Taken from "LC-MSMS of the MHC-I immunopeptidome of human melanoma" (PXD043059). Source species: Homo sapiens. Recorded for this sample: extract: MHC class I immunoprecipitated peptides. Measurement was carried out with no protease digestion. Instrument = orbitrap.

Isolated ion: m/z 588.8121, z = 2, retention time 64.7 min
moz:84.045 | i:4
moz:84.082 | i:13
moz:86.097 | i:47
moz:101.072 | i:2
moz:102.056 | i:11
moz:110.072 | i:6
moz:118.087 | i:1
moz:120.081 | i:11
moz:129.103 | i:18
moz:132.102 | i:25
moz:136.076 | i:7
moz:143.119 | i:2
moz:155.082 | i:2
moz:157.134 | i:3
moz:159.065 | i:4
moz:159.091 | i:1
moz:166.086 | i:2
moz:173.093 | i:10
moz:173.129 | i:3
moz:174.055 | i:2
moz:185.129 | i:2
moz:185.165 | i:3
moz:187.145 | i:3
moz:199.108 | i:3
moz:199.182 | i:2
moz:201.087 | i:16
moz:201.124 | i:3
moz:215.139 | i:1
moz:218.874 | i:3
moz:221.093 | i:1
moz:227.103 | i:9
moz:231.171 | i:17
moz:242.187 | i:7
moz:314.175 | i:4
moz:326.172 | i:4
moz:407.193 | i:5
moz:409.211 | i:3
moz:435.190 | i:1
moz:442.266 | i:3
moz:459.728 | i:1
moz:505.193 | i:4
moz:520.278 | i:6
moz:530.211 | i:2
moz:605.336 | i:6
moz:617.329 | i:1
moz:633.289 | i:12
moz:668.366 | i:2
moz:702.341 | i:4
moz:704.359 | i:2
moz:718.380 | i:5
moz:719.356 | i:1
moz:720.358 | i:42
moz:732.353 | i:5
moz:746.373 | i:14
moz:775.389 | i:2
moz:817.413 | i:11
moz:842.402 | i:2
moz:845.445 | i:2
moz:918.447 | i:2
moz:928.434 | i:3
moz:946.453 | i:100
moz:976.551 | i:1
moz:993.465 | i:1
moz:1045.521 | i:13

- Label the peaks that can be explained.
  132.102,y1 +I
231.171,y2 +V
976.551,y8
201.087,b2 +AE
314.175,b3 +I
442.266,b4 +K
605.336,b5 +Y
720.358,b6 +D
817.413,b7 +P
409.211,b7++
946.453,b8 +E
1045.521,b9 +V
845.445,y7-H2O
702.341,b6-H2O
928.434,b8-H2O
173.093,a2
199.108,int PE-CO
227.103,int PE
242.187,int IK
326.172,int PEV
407.193,int KYD
505.193,int YDPE
520.278,int IKYD
84.045,imm E-H2O
84.082,imm K-NH3
86.097,imm L/I
102.056,imm E
136.076,imm Y

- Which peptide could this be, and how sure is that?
  1) AEIKYDPEVI (prob. 0.99)

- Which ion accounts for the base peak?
  For m/z 946.453, the assignment is b8: the first 8 residues (AEIKYDPE), charge 1+.

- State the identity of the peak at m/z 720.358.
  The annotation at m/z 720.358 is b6, which stands for the first 6 residues (AEIKYD), charge 1+.